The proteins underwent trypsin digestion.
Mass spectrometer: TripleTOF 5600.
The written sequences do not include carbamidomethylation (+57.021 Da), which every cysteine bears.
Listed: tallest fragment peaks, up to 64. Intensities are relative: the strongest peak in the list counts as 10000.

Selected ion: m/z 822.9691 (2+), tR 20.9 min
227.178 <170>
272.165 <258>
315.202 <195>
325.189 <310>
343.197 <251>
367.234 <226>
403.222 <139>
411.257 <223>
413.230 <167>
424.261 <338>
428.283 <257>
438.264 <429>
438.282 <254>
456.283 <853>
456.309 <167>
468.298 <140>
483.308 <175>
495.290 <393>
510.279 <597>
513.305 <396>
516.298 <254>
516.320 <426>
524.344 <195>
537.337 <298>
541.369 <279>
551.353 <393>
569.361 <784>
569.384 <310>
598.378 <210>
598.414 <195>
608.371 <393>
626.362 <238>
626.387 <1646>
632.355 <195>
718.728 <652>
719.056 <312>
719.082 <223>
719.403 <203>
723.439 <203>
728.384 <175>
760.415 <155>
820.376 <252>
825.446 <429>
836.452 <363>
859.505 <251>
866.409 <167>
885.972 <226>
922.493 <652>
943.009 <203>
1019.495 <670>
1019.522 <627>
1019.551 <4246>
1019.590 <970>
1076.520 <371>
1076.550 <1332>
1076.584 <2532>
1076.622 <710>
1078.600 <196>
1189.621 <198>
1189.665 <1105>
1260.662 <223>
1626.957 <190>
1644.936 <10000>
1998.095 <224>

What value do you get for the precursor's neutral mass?
The calculation (m/z − 1.00728) × 2 returns 1643.924 Da.

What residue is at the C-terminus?
Arginine, i.e. R.

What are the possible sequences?
1) LIASALGPPPPDLVER - confident, 99%

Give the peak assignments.
b2+ 227.178
internal IAS 272.165
internal IASA 343.197
b4-H2O+ 367.234
y3+ 403.222
a5+ 428.283
b5-H2O+ 438.264
b5+ 456.283
y9++ 510.279
y4+ 516.320
a6+ 541.369
b6-H2O+ 551.353
b6+ 569.361
b7-H2O+ 608.371
b7+ 626.387
b8+ 723.439
y6+ 728.384
y7+ 825.446
y8+ 922.493
y9+ 1019.551
y10+ 1076.584
y11+ 1189.665
y12+ 1260.662
precursor+ 1644.936